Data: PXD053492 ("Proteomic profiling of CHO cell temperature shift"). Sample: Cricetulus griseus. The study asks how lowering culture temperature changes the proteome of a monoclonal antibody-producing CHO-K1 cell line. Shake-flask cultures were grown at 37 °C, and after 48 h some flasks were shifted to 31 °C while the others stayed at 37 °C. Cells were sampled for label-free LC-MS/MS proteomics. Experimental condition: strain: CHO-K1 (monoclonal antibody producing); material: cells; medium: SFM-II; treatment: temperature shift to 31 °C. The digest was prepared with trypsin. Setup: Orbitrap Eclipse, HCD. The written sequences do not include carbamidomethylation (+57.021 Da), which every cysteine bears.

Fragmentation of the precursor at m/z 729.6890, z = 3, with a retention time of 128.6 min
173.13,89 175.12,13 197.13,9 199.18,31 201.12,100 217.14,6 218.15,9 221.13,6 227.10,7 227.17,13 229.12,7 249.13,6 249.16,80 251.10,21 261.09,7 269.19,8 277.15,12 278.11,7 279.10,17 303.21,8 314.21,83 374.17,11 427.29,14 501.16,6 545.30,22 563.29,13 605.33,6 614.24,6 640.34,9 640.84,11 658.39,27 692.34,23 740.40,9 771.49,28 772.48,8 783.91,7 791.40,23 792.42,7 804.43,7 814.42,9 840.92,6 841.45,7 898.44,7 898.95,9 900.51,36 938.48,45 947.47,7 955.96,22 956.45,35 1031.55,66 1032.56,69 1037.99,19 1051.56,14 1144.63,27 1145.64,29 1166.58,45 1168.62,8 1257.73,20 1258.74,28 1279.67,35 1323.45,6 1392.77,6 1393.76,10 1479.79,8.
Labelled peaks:
m/z 175.12: y1
m/z 249.16: a2
m/z 277.15: b2
m/z 303.21: y2
m/z 374.17: b3-H2O
m/z 563.29: y4
m/z 640.34: y10(2+)
m/z 640.84: y10(2+) M+1
m/z 692.34: y5
m/z 740.40: y12(2+)
m/z 783.91: y13(2+)
m/z 791.40: y6
m/z 898.44: y15(2+)
m/z 938.48: y7
m/z 955.96: y16(2+)
m/z 956.45: y16(2+) M+1
m/z 1051.56: y8
m/z 1166.58: y9
m/z 1279.67: y10
m/z 1392.77: y11
m/z 1479.79: y12
Peptide call: LYDDNSSLLDIFVEMEKR - very strong, 99%
Modified residues: none | Molecular formula: C96H151N23O33S | Intensity explained: 32% | Cleavages seen: 14 of 17 | Protein match: Caspase-8 (Casp8, B2CMK5) | Position in protein: 133-150 | Species: Cricetulus griseus | Observed mass: 2186.045 Da | Order not shown by the fragments: L1-Y2, D4-N5, M15-E16
Apparently also in the isolation window: TVLIMELINNVAK/2 at m/z 729.42, with b2 201.12, y2 218.15, b3 314.21, b4 427.29, y5 545.30, y6 658.39, y8 900.51, y9 1031.55, y10 1144.63